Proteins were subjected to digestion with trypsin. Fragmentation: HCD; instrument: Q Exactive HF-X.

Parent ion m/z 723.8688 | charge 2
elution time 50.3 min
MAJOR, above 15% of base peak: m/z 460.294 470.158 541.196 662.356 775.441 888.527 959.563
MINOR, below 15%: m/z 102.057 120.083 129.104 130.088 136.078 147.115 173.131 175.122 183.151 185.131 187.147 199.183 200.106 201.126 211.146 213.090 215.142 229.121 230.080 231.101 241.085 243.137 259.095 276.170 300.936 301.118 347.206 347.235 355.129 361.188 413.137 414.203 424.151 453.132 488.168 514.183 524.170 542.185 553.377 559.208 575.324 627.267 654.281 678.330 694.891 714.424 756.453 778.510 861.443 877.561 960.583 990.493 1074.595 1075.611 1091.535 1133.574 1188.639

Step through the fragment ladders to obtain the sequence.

The uncharged mass of the precursor at m/z 723.8688 (2+) is 1445.723 Da.

y ladder (C-terminus first), start = water + proton (19.018):
y1 175.122: +156.104 = R
y2 276.170: +101.048 = T
y3 347.206: +71.036 = A
y4 460.294: +113.088 = L/I
y5 575.324: +115.030 = D
y6 662.356: +87.032 = S
y7 775.441: +113.085 = L/I
y8 888.527: +113.086 = L/I
y9 959.563: +71.036 = A
y10 1074.595: +115.032 = D
y11 1188.639: +114.044 = N
From the final y ion to the full peptide (MH+): 258.09 = possibly E + E

b series, N-terminal residue first, counted from a proton (1.007):
b2 259.095: +258.088 = possibly E + E
b4 488.168: +229.073 = a gap that could be D + N
b5 559.208: +71.040 = A

Combined: <gap 258.088>NDALLSDLATR. These steps give only the mass of each gap. L is written for L/I.

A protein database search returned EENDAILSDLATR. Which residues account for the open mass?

Gap 258.088 -> EE (258.085)
Its calculated mass is 1445.700 Da, and the precursor gives 1445.723.

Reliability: high, 99%
Annotated peaks: 775.441 = y7+; 662.356 = y6+; 888.527 = y8+; 470.158 = b4-H2O+; 541.196 = b5-H2O+; 959.563 = y9+; 460.294 = y4+; 231.101 = a2+; 355.129 = b3-H2O+; 301.118 = internal NDA; 1188.639 = y11+; 575.324 = y5+; 241.085 = b2-H2O+; 559.208 = b5+; 259.095 = b2+; 1074.595 = y10+; 230.080 = internal ND; 175.122 = y1+; 173.131 = internal LS-CO; 201.126 = internal LS; 542.185 = b5-NH3+; 102.057 = a1+; 276.170 = y2+; 488.168 = b4+; 654.281 = b6-H2O+; 185.131 = internal AI; 414.203 = internal NDAI; 347.206 = y3+; 229.121 = internal DL